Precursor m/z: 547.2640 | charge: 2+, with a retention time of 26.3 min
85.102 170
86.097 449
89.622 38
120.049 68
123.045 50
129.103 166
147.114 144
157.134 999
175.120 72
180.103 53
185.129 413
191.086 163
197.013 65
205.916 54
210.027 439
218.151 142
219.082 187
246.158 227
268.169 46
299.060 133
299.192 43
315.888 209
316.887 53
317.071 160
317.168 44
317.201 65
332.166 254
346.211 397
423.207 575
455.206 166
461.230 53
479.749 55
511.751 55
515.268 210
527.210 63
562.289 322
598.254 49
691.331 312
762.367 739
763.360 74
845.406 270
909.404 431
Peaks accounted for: y1 +K = 147.11, y2 +A = 218.15, y4 +GA = 346.21, y6 +TD = 562.29, y7 +E = 691.33, y8 +A = 762.37, y9 +M(+15.99) = 909.40, y9 2+ = 455.21, y10 2+ +L = 511.75, b2 +AL = 185.13, b3 +M(+15.99) = 332.17, y1-H2O = 129.10, y9-CH4SO = 845.41, y9-CH4SO 2+ = 423.21, y10-CH4SO 2+ = 479.75, b3-CH4SO = 268.17, a2 = 157.13, precursor-CH4SO 2+ = 515.27, internal M(+15.99)A-CO = 191.09, internal M(+15.99)A = 219.08, imm L/I = 86.10
Possible sequences: {"ALM(+15.99)AETDGAAK": "99%"}
Bond coverage: 8 of 10; Measured neutral mass: 1092.513 Da; Residues the ladder does not order: T6-D7, G8-A9

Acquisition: Protein digestion was performed with trypsin. Spectra were acquired on Q Exactive.